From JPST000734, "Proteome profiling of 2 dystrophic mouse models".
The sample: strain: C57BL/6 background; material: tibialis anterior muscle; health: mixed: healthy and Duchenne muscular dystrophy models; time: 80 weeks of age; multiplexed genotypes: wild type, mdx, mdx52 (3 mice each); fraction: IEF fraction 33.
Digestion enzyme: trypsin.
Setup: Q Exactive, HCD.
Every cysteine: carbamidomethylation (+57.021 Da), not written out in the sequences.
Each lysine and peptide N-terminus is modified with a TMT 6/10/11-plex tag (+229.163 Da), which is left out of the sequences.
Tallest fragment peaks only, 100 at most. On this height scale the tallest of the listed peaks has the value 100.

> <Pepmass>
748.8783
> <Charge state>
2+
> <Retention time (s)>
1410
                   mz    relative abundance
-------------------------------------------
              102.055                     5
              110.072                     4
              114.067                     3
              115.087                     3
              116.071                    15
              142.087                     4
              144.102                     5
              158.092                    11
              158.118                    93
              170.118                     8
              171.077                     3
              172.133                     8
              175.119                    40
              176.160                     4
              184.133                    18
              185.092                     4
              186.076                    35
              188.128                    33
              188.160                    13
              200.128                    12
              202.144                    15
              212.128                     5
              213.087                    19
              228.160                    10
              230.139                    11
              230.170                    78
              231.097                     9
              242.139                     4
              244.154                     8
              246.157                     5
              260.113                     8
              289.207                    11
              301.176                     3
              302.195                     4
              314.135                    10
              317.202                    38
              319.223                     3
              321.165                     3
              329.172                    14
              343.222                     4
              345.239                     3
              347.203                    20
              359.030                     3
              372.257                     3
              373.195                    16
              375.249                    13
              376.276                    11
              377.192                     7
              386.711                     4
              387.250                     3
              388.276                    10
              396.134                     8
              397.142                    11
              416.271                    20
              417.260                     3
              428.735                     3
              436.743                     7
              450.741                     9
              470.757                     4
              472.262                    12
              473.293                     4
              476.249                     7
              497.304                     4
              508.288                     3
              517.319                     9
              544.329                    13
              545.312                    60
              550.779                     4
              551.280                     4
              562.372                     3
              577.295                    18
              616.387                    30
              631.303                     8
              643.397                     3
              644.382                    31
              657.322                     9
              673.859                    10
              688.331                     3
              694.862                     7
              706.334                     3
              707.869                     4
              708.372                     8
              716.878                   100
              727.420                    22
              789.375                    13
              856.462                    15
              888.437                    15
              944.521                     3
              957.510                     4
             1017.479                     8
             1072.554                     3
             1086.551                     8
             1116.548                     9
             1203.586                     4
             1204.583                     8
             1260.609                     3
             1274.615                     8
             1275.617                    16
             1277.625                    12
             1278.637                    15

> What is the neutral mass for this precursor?
Applying (m/z − 1.00728) × 2 yields 1495.742 Da.

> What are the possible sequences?
SVEVM(ox)ETETAR (0.99)

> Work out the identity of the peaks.
102.055 -> imm. E, 158.092 -> y1-NH3, 175.119 -> y1, 230.170 -> intact tag, 246.157 -> y2, 289.207 -> a1, 317.202 -> b1, 347.203 -> y3, 388.276 -> a2, 416.271 -> b2, 476.249 -> y4, 517.319 -> a3, 545.312 -> b3, 577.295 -> y5, 616.387 -> a4, 644.382 -> b4, 688.331 -> y6-H2O, 706.334 -> y6, 716.878 -> parent-CH4SO²⁺, 727.420 -> b5-CH4SO, 789.375 -> y7-CH4SO, 856.462 -> b6-CH4SO, 888.437 -> y8-CH4SO, 957.510 -> b7-CH4SO, 1017.479 -> y9-CH4SO, 1086.551 -> b8-CH4SO, 1116.548 -> y10-CH4SO

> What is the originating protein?
Titin (Ttn, A2ASS6), residues 13904 to 13914.